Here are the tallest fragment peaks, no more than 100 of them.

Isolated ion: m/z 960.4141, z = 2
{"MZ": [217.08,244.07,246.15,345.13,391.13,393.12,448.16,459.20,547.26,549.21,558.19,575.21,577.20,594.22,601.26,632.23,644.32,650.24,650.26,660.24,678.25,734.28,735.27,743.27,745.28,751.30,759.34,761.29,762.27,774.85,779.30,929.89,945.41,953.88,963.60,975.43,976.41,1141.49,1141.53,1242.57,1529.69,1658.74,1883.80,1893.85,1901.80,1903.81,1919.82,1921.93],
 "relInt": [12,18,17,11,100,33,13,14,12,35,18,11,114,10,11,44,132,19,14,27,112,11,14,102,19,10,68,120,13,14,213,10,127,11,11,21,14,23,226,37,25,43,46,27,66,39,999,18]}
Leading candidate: C(+57.02)TEWTTPVGEDPWDAR (very high)
Chemical formula: C83H118N22O29S
Calculated mass: 1918.8156 Da
Explained intensity: 79%
Backbone bonds with an ion: 10 of 15
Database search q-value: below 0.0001
Precursor neutral mass: 1918.814 Da
Stretches of unproven order: C1-T2, P7-V8, G9-E10, W13-D14, A15-R16
Peaks accounted for: parent = 1919.82, y10 = 1141.53, b6 = 779.30, y5 = 644.32, y8 = 945.41, b6-H2O = 761.29, b4 = 577.20, b5 = 678.25, b3 = 391.13, y6 = 759.34, y14 = 1658.74, y11 = 1242.57, a4 = 549.21, b5-H2O = 660.24, y13 = 1529.69, b8 = 975.43, b2-H2O = 244.07, y2 = 246.15, y4 = 547.26, a6 = 751.30

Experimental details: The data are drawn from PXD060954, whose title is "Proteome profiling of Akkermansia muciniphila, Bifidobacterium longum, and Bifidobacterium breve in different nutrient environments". Sampled organism(s): Akkermansia muciniphila ATCC BAA-835. The study asks how glycans shape growth and protein expression of Akkermansia muciniphila, Bifidobacterium breve and Bifidobacterium longum in monoculture and pairwise co-culture. Cultures were grown anaerobically for 24 h in BHI base medium alone or with glucose + N-acetylglucosamine, mucin or arabinoxylan, with three biological replicates each, and analysed by label-free proteomics. The sample: strain: ATCC BAA-835; treatment: monoculture; medium: BHI base medium; material: cell pellet; time: 24 h. Proteolytic enzyme: trypsin. Instrument for these spectra: timsTOF Pro.